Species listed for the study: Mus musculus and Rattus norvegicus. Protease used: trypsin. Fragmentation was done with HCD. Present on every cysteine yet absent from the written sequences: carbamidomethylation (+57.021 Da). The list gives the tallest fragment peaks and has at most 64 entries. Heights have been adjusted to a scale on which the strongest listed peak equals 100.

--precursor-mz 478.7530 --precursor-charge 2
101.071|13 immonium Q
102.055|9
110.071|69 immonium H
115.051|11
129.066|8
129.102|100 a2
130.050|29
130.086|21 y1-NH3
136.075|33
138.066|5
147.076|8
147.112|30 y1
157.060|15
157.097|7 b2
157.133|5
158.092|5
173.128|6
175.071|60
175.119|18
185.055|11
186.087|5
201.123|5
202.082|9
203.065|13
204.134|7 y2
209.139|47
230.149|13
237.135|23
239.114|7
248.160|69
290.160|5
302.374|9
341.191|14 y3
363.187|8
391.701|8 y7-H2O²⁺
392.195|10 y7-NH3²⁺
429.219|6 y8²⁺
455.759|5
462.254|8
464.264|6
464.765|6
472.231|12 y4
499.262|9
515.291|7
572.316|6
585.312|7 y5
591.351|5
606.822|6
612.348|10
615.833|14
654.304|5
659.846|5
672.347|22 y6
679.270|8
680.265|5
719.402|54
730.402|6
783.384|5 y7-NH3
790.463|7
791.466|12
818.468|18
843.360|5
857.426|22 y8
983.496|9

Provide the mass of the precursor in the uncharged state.
By the relation M = (m/z − 1.00728) × 2, M is 955.491 Da.

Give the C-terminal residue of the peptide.
Lysine (K)

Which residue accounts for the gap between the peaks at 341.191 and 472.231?
With a residue mass of 131.040, methionine (M) matches the gap of 131.040.

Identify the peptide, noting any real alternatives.
VGQSIMHGK
Conf.: 0.99

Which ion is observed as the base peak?
The identity of the m/z 129.102 peak is a2: the first 2 residues (VG), charge 1+, minus CO.

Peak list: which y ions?
y1, y2, y3, y4, y5, y6 and y8.

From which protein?
Adenylate cyclase type 9 (Adcy9, P51830, Mus musculus), residues 313 to 321 (other genes whose proteins hold it: 2).